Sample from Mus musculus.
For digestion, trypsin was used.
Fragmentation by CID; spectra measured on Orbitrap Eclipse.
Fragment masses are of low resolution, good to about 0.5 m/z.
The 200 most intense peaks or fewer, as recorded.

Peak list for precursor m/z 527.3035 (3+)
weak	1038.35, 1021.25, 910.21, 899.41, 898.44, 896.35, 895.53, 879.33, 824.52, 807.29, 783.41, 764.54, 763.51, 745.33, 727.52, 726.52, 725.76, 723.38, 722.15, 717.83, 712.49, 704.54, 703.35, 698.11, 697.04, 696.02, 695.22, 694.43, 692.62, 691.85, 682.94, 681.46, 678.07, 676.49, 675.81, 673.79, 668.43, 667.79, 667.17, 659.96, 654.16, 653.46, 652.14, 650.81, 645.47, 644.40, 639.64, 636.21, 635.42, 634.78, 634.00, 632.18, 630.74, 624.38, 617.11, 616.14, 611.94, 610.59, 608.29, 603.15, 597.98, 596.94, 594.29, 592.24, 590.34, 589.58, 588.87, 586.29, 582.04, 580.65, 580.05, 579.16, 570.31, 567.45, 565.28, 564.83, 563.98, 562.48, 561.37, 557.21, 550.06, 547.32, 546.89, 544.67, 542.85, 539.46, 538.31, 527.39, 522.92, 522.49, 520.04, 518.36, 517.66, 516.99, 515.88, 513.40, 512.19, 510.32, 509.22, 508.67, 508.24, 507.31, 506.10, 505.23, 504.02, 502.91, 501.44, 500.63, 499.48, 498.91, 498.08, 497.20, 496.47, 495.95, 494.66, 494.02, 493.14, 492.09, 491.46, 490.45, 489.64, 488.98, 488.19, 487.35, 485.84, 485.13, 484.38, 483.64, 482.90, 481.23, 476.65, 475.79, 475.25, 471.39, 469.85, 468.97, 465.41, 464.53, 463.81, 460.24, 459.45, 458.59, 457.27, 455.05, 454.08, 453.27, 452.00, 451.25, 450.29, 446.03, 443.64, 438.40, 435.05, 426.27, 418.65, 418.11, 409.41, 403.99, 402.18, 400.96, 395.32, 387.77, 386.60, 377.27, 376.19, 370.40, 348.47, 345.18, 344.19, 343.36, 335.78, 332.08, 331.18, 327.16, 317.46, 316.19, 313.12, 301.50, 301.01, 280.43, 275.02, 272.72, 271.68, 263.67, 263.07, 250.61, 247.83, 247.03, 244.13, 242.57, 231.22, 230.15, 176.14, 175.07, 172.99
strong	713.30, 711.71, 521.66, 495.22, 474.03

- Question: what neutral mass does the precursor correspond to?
  Evaluating 3 × (m/z − 1.00728) gives 1578.889 Da.

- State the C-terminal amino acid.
  Lysine, i.e. K.

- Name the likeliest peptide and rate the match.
  [+229.1629]-RRQFEEEK[+229.1629]
ID confidence: 99%

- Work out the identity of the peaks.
  b2++ 271.68
y1 376.19
y1 isotope 377.27
b4++ 409.41
b5++ 474.03
y2-H2O 487.35
y2-H2O isotope 488.19
y2 505.23
precursor-H2O+++ 521.66
b6++ 538.31
y7++ 597.98
b7++ 603.15
y4 763.51
y4 isotope 764.54

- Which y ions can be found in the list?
  y1, y2, y4 and y7.

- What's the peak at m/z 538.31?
  It is b6++ at m/z 538.31: the first 6 residues (RRQFEE), charge 2+.

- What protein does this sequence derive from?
  Septin-7 (Septin7, O55131), residues 400 to 407.